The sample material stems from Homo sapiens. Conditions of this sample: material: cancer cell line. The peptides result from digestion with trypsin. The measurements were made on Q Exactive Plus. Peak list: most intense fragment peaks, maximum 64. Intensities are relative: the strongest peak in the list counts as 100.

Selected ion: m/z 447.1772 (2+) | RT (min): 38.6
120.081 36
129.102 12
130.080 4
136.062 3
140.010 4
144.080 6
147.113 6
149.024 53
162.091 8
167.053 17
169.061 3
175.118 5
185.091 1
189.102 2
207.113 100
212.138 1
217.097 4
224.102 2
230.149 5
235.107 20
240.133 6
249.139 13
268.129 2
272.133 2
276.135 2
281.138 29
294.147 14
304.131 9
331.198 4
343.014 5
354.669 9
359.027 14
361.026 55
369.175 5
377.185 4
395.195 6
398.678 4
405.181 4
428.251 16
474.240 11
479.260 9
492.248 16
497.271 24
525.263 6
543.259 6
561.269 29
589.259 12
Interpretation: SFS[+79.9663]PTM[+15.9949]K - almost certain, 99%
Share of listed intensity explained: 55%
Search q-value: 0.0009
Identified fragments: 120.081 F immonium, 129.102 y1-H2O, 147.113 y1, 207.113 a2, 217.097 b2-H2O, 230.149 y2-CH4SO, 235.107 b2, 276.135 y2-H2O, 281.138 y5-H3PO4 2+, 294.147 y2, 304.131 b3-H3PO4, 331.198 y3-CH4SO, 354.669 y6-H3PO4 2+, 377.185 y3-H2O, 395.195 y3, 428.251 y4-CH4SO, 474.240 y4-H2O, 492.248 y4, 561.269 y5-H3PO4